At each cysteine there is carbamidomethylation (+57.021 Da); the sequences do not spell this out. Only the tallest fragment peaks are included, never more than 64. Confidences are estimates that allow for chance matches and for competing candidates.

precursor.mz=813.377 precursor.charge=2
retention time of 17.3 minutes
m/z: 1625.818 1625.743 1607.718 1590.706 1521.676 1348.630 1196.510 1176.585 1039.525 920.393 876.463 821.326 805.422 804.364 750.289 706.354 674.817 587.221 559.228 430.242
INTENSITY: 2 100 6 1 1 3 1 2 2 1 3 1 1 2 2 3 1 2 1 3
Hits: {"NYGDHYAVFEPGTR": "almost certain"}
Modifications: none
Molecular formula: C73H100N20O23
Explained intensity: 92%
Bonds covered: 7 of 13
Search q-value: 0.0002
Precursor neutral mass: 1624.739 Da
Order not fixed by the main ion series: N1-Y2, G3-D4, F9-E10, P11-R14
Assignments: 430.242 -> y4; 559.228 -> a5; 587.221 -> b5; 674.817 -> y12^2+; 706.354 -> y6; 750.289 -> b6; 804.364 -> parent-H2O^2+; 805.422 -> y7; 821.326 -> b7; 876.463 -> y8; 920.393 -> b8; 1039.525 -> y9; 1176.585 -> y10; 1196.510 -> b10; 1348.630 -> y12; 1625.743 -> parent

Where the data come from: Enzyme used for proteolysis: trypsin. The data come from timsTOF Pro.